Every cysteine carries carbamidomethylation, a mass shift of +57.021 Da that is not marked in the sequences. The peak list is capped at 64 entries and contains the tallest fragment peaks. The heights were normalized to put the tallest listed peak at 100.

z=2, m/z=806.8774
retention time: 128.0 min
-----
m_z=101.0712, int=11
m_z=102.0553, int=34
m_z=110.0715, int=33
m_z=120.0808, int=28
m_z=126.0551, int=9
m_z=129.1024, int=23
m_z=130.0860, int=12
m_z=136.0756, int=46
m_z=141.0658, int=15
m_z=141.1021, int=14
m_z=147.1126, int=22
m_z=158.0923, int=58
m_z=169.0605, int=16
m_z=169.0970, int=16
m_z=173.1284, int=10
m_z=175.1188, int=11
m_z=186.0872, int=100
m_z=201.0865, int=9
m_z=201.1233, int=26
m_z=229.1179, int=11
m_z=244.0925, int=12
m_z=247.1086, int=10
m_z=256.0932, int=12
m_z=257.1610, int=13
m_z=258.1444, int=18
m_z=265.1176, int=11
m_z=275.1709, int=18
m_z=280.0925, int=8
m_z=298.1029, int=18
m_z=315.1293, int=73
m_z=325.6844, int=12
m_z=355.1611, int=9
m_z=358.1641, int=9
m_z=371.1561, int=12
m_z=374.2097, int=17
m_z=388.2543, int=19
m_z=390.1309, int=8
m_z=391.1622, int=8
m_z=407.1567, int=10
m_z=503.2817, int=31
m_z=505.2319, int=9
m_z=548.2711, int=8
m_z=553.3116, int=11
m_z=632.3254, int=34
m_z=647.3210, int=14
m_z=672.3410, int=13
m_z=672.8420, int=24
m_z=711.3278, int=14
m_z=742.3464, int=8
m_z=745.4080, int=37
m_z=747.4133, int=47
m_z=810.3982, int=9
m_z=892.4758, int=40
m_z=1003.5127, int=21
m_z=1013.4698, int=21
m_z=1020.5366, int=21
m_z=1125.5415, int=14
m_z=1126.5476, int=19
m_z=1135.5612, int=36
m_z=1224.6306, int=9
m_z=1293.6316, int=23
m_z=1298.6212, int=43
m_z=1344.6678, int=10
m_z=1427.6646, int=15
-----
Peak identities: 147.11 is y1 | 275.17 is y2 | 388.25 is y3 | 503.28 is y4 | 632.33 is y5 | 745.41 is y6 | 892.48 is y7 | 1020.54 is y8 | 1135.56 is y9 | 1298.62 is y10 | 1427.66 is y11 | 186.09 is b2 | 315.13 is b3 | 129.10 is y1-H2O | 130.09 is y1-NH3 | 257.16 is y2-H2O | 258.14 is y2-NH3 | 1003.51 is y8-NH3 | 169.06 is b2-NH3 | 298.10 is b3-NH3 | 158.09 is a2 | 201.09 is int AE | 201.12 is int DI-CO | 229.12 is int DI | 244.09 is int DQ | 391.16 is int DQF | 407.16 is int YDQ | 505.23 is int FLED | 101.07 is Q immonium | 102.06 is E immonium | 120.08 is F immonium | 136.08 is Y immonium
Top hit: NAEYDQFLEDIQK
Match confidence: 0.99
Other possibilities: none
Modifications: none
Formula: C71H105N17O26
Error: -0.9 ppm
Matched intensity: 66%
Cleavages seen: 11 of 12
Source protein: AAEL003957-PA (AaeL_AAEL003957, A6KV75)
Observed mass: 1611.740 Da
Order not shown by the fragments: N1-A2

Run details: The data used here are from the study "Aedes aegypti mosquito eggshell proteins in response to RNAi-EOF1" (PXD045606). Sample organism: Aedes aegypti aegypti. Aedes aegypti females were injected with dsRNA against eggshell organizing factor 1 (EOF1) or a firefly luciferase control, then blood fed. Eggshells from mature follicles were isolated and their proteins compared by proteomics to find proteins changed by EOF1 knockdown. The sample: material: eggshell from mature ovarian follicles; extract: 6 M guanidine hydrochloride extraction, gel band; time: 4 days after blood meal. The protease used was trypsin. Measured on Q Exactive Plus.